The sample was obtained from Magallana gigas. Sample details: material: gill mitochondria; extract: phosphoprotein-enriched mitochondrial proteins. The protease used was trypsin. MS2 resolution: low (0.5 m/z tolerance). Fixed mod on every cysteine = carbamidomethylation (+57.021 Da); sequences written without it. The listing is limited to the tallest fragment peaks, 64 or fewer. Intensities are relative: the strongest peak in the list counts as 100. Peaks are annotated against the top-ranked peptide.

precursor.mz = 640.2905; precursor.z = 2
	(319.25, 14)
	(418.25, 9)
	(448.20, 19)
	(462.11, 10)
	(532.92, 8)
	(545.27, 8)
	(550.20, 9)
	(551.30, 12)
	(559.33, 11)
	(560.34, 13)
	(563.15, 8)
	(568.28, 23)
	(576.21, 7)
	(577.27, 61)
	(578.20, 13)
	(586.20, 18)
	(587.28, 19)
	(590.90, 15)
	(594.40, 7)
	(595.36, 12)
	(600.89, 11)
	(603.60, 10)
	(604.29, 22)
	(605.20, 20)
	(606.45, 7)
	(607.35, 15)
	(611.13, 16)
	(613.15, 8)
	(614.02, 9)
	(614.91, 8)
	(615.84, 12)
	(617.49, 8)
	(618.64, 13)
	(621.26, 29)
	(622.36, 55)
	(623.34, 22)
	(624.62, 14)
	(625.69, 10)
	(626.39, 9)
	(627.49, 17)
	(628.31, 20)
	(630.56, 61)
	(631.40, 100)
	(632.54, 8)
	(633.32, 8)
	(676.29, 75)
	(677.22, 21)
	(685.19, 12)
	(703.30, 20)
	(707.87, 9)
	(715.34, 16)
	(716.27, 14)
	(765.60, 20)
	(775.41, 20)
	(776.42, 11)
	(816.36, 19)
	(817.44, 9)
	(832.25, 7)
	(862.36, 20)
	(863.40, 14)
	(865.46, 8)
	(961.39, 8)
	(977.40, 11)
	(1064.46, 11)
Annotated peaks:
m/z 319.25: y3+
m/z 418.25: b5+
m/z 448.20: y4+
m/z 532.92: y10++
m/z 568.28: y11++
m/z 576.21: a7+
m/z 577.27: y5+
m/z 578.20: y5+ iso1
m/z 586.20: b7-H2O+
m/z 604.29: b7+
m/z 631.40: prec-H2O++
m/z 676.29: y6+
m/z 677.22: y6+ iso1
m/z 703.30: b8+
m/z 775.41: y7+
m/z 776.42: y7+ iso1
m/z 832.25: b9+
m/z 862.36: y8+
m/z 863.40: y8+ iso1
m/z 961.39: b10+
m/z 977.40: y9+
m/z 1064.46: y10+
Best match: SGASN[+0.9840]SVVEEGSR
Match confidence: 98%
PTMs: deamidation on N5; Calculated monoisotopic mass: 1278.5688 Da; Bond coverage: 9 of 12; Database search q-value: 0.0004; Residues the ladder does not order: S1-G2, G11-R13